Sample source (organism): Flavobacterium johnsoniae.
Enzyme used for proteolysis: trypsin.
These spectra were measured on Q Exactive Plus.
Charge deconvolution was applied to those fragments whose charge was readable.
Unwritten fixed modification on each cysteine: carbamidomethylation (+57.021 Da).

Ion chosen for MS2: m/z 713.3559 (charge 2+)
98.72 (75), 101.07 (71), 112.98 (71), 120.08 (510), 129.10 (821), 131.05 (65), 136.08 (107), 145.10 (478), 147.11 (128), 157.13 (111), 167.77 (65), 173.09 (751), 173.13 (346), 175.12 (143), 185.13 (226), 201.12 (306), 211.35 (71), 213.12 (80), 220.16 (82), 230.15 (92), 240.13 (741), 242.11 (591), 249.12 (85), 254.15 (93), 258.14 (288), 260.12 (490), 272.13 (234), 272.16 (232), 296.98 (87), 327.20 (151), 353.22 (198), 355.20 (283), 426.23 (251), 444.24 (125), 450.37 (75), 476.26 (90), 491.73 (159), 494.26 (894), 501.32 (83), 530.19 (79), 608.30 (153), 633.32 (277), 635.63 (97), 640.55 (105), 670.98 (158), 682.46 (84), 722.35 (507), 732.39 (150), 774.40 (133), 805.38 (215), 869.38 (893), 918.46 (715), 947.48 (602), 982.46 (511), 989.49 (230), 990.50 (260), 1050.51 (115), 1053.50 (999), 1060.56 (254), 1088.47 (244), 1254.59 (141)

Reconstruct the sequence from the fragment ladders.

At charge 2+, a precursor m/z of 713.3559 gives a neutral mass of 1424.697 Da.

Start at 19.018 (water plus a proton) and follow the y series from the C-terminus:
y1 147.11: +128.09 = K
y(n) 494.26: +347.15 = unidentified residues
y(n) 608.30: +114.04 = N
y(n) 722.35: +114.05 = N
y(n) 869.38: +147.03 = M(+15.99)
y(n) 982.46: +113.08 = L/I
y(n) 1053.50: +71.04 = A
From the final y ion to the full peptide (MH+): 372.20 = unidentified residues

b series, N-terminal end first, starting from the mass of a proton (1.007):
b2 173.09: +172.08 = a gap (could be A + T, in either order)
b3 260.12: +87.03 = S
b5 444.24: +184.12 = a gap (could be A + L/I, in either order)

Between the cleavages of b 260.12 and y 1053.50, by the precursor mass: 113.09 = L/I

So far the sequence reads [172.08 Da]SLALM[+15.9949]NN[347.15 Da]K, with masses in place of the unread parts. Any L could be I.

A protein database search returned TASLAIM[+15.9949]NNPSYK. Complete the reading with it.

TA weighs 172.085, for the gap of 172.08.
PSY weighs 347.148, for the gap of 347.15.
Its calculated mass is 1424.697 Da, and the precursor gives 1424.697.

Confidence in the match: confident
Annotated peaks:
m/z 1053.50: y9
m/z 494.26: y4
m/z 869.38: y7
m/z 129.10: y1-H2O
m/z 173.09: b2
m/z 918.46: y8-CH4SO
m/z 242.11: b3-H2O
m/z 982.46: y8
m/z 722.35: y6
m/z 260.12: b3
m/z 145.10: a2
m/z 173.13: internal-SL-CO
m/z 201.12: internal-SL
m/z 355.20: b4-H2O
m/z 426.23: b5-H2O
m/z 272.16: internal-ASL
m/z 185.13: internal-LA
m/z 805.38: y7-CH4SO
m/z 491.73: y8(2+)
m/z 608.30: y5
m/z 147.11: y1
m/z 444.24: b5
m/z 157.13: internal-LA-CO
m/z 136.08: Y immonium
m/z 254.15: internal-ASL-H2O
m/z 476.26: y4-H2O